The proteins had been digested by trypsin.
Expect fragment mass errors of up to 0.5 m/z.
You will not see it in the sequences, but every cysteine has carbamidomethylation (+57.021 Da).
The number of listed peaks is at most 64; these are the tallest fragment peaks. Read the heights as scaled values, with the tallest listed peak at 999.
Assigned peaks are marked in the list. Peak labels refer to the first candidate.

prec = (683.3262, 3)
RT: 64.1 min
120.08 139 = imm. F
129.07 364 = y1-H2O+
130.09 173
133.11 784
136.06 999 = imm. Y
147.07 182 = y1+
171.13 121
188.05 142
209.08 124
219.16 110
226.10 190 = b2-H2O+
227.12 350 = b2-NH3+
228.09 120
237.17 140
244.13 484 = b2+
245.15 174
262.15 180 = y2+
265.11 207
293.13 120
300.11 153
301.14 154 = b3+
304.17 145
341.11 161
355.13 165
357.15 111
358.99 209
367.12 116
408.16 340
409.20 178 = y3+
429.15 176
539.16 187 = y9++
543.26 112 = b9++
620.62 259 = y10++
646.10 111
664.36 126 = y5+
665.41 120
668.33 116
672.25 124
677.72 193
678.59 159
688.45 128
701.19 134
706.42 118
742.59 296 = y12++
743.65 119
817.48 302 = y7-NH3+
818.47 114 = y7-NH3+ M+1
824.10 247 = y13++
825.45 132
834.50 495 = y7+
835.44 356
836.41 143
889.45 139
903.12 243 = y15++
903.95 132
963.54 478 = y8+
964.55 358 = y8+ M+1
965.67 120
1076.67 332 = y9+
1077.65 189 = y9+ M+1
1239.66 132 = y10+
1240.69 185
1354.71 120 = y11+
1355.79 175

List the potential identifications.
#1 DQGTYEDYLEGLRVFDK (prob. 0.99)